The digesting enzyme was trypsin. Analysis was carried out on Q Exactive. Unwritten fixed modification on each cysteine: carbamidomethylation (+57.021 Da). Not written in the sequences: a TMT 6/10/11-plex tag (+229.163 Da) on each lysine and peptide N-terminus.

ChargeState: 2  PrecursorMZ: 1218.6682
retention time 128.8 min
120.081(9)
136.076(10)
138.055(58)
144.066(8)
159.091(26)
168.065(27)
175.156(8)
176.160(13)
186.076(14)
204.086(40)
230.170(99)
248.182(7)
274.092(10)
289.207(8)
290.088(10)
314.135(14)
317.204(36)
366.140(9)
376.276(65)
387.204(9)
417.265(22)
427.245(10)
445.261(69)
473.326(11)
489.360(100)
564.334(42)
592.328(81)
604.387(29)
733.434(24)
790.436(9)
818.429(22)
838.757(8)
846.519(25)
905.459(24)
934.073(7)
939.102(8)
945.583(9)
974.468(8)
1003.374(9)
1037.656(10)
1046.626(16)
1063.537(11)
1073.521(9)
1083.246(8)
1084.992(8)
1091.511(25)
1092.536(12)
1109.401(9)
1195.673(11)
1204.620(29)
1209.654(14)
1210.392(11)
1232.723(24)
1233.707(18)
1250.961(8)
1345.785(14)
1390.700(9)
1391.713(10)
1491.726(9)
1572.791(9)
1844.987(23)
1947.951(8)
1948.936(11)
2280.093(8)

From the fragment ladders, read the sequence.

Precursor: m/z 1218.6682; charge: 2+; neutral mass: 2435.322 Da.

For the y series, read from the C-terminus and start from water plus a proton (19.018):
y1 376.276: +357.258 = K(+229.16)
y2 489.360: +113.084 = L/I
y3 604.387: +115.027 = D
y4 733.434: +129.047 = E
y5 846.519: +113.085 = L/I
y6 945.583: +99.064 = V
y7 1046.626: +101.043 = T
y8 1232.723: +186.097 = W
Whole peptide (MH+) minus the last y ion: 1203.61 = a gap that this step does not resolve

b series, read from the N-terminus, beginning at a proton (1.007):
b1 317.204: +316.197 = S with the terminal +229.16
b2 445.261: +128.057 = Q
b3 592.328: +147.067 = F
b5 818.429: +226.101 = a gap consistent with E + P
b6 905.459: +87.030 = S
b8 1204.620: +299.161 = a gap consistent with L/I + W
b9 1390.700: +186.080 = W
b ion 1947.951: +557.251 = a gap that this step does not resolve
From the final b ion to the whole peptide (MH+ minus water): 470.37 = a gap that this step does not resolve

Result: SQF{226.101}S{299.161}WTVLEDLK, incomplete where a mass is shown. Read L as L or I.

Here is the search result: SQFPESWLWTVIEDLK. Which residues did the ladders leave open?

Gap 226.101 -> PE (226.095)
Gap 299.161 -> WL (299.163)
Its calculated mass is 2435.314 Da, and the precursor gives 2435.322.

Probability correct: 99%
Peak assignments: immonium F = 120.081 | immonium W = 159.091 | tag ion = 230.170 | a1 = 289.207 | internal-PES = 314.135 | b1 = 317.204 | y1 = 376.276 | internal-SWL = 387.204 | a2 = 417.265 | b2-H2O = 427.245 | b2 = 445.261 | y2 = 489.360 | a3 = 564.334 | b3 = 592.328 | y3 = 604.387 | y4 = 733.434 | a5 = 790.436 | b5 = 818.429 | y5 = 846.519 | b6 = 905.459 | y6 = 945.583 | y7 = 1046.626 | b7-H2O = 1073.521 | b8 = 1204.620 | prec-H2O(2+) = 1209.654 | y8 = 1232.723 | y9 = 1345.785 | b9 = 1390.700 | b9 iso1 = 1391.713 | b10 = 1491.726 | b11-H2O = 1572.791 | y13 = 1844.987 | b14 = 1947.951